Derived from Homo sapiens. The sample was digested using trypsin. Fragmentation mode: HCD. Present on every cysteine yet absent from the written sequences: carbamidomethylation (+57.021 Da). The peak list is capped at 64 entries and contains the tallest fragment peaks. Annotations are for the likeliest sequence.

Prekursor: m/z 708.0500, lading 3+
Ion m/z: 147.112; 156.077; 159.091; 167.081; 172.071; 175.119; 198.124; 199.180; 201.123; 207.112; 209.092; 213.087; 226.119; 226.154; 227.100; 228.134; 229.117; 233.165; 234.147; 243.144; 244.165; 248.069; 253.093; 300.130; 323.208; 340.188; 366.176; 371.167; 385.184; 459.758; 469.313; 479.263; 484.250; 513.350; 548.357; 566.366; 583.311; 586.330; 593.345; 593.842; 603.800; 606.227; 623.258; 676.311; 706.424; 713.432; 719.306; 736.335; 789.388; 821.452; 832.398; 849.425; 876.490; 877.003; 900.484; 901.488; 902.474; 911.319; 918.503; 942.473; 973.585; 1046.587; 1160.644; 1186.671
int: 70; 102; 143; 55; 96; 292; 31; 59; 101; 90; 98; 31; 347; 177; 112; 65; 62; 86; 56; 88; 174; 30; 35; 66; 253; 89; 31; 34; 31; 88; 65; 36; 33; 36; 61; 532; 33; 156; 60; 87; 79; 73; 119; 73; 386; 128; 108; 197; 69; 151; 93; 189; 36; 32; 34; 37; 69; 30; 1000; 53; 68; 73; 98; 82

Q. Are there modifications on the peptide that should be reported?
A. Reportable modification: yes; carbamylation on the N-terminus.

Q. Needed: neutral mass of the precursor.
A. 2121.128 Da, obtained as 3 × (m/z − 1.00728).

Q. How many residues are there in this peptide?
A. It contains 18 residues.

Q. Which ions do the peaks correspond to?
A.
ion	m/z
y1	175.12
y4	548.36
y6	706.42
y7	821.45
y8	918.50
y8++	459.76
y9	1046.59
y10	1160.64
y15++	876.49
b1	172.07
b2	300.13
b3	371.17
b5	623.26
b6	736.34
b7	849.43
y8-H2O	900.48
y8-NH3	901.49
b5-NH3	606.23
b6-NH3	719.31
b7-NH3	832.40
internal-DL-CO	201.12
internal-PD	213.09
internal-KP	226.15
internal-IN	228.13
internal-DL	229.12
internal-NK	243.14
internal-HD	253.09
internal-HDL	366.18
internal-LINK	469.31
internal-HDLL	479.26

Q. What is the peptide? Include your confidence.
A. [Carbamyl]-QQAHDLLINKPDGTFLLR [0.99]

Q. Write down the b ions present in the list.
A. b1, b2, b3, b5, b6 and b7.

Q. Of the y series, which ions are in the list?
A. y1, y4, y6, y7, y8, y9, y10 and y15.

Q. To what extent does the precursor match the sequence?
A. m/z (calc) = 708.0516; error = -2.3 ppm.